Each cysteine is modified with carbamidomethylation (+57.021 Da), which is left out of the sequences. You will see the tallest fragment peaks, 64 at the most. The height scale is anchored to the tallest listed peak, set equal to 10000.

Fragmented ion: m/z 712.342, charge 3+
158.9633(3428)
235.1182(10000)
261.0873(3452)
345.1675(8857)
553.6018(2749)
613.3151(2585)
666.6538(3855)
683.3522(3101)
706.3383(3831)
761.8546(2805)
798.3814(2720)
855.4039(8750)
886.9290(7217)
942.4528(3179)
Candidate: HPQHLHQQHHGDAAQHTR
Assignment confidence: 0.90
Other contenders: none
Formula: C89H131N37O26
Calculated monoisotopic mass: 2134.0066 Da
Cleavages seen: 7 of 17
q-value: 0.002
Organism: Homo sapiens
Measured neutral mass: 2134.004 Da
Order taken from the database: H4-L5, H6-H10, A13-R18
Marked peaks:
m/z 235.1182: b2
m/z 345.1675: b3-H2O
m/z 613.3151: b5
m/z 666.6538: y17³⁺
m/z 683.3522: y6
m/z 706.3383: parent-H2O³⁺
m/z 761.8546: y13²⁺
m/z 798.3814: y7
m/z 855.4039: y8
m/z 886.9290: y15²⁺
m/z 942.4528: y16-NH3²⁺

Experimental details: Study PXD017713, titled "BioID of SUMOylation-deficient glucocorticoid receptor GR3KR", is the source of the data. Source organism: Homo sapiens. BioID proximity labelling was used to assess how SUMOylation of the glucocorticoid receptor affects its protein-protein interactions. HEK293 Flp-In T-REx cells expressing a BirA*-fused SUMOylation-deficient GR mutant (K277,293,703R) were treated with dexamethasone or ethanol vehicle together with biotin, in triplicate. Sample details: strain: Flp-In 293 T-REx; material: cells; genotype: BirA*-GR3KR SUMOylation-deficient glucocorticoid receptor (K277,293,703R), tetracycline-inducible; treatment: dexamethasone; time: 6 h; extract: Strep-Tactin biotin pull-down. Digested with trypsin. How were the spectra acquired? On LTQ Orbitrap Elite, using HCD.